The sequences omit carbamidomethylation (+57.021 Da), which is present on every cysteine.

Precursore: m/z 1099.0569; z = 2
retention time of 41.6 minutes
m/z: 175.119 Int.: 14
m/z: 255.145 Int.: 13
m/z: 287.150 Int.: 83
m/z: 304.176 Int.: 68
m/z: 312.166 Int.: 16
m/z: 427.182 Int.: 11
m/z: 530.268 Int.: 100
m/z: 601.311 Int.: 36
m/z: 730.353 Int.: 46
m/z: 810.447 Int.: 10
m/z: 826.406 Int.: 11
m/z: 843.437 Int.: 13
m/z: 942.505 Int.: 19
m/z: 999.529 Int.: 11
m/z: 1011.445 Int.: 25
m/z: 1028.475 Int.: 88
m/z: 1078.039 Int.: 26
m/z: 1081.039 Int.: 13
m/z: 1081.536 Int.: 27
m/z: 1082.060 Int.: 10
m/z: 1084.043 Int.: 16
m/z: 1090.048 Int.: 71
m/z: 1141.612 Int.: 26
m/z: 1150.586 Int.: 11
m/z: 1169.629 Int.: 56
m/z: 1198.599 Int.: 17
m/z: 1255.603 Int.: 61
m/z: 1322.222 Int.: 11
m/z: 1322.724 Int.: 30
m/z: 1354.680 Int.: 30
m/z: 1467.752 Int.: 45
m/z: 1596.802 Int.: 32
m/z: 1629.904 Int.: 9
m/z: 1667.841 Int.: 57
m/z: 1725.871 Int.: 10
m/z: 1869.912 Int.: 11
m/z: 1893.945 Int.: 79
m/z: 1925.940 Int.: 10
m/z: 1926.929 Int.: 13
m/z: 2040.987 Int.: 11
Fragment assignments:
- y1 +R, 175.119
- y6, 530.268
- y12, 1028.475
- y15 +GGL, 1255.603
- y16 +V, 1354.680
- y18 +EL, 1596.802
- y21 +PAE, 1893.945
- b2 +FR, 304.176
- b5 +PAE, 601.311
- b6 +E, 730.353
- b7 +L, 843.437
- b8 +V, 942.505
- b9 +G, 999.529
- b11 +GL, 1169.629
- b15, 1467.752
- b17 +AE, 1667.841
- b21, 1925.940
- y2-NH3, 255.145
- y3-NH3, 312.166
- y12-NH3, 1011.445
- b2-NH3, 287.150
- b7-NH3, 826.406
- p-H2O^2, 1090.048
- int. PAEE, 427.182
- b21 iso1, 1926.929
Sequence: FRPAEELVGGLPSGGAEGGSGPR
Reliability: high
Calculated mass: 2196.0923 Da | Backbone bonds with an ion: 11 of 22 | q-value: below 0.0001 | Protein match: Pyruvate dehydrogenase E1 component (aceE, Q0RFQ0) | Protein's organism: Frankia alni | Neutral mass: 2196.099 Da

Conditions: organism=Frankia alni ACN14a. Digestion was done with trypsin. The instrument was Q Exactive.